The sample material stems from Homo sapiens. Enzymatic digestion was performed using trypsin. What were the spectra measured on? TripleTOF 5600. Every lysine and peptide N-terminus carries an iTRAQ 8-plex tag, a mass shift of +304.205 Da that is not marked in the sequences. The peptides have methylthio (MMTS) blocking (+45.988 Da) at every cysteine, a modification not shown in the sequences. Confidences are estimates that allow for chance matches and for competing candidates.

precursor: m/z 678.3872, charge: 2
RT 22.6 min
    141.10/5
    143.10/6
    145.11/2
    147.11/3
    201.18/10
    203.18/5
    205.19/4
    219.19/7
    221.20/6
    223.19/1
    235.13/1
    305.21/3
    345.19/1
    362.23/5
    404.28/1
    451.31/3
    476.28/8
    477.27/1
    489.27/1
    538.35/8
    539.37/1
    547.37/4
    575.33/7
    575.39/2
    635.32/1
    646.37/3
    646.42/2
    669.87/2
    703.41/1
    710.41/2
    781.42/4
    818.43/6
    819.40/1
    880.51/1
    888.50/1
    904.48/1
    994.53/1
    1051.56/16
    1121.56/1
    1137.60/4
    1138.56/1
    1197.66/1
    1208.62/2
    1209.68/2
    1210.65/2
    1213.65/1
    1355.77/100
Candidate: GNVAGDSK (confidence 0.99)
Chemical formula: C43[13C]14H98N16[15N]2O19
Calculated monoisotopic mass: 1354.7666 Da
Mass error: -5.0 ppm
Precursor neutral mass: 1354.760 Da
Annotation:
m/z 305.21: tag ion
m/z 362.23: b1
m/z 451.31: y1
m/z 476.28: b2
m/z 489.27: y7-NH3(2+)
m/z 538.35: y2
m/z 669.87: prec-NH3(2+)
m/z 703.41: b5
m/z 710.41: y4
m/z 781.42: y5
m/z 818.43: b6
m/z 880.51: y6
m/z 994.53: y7
m/z 1355.77: prec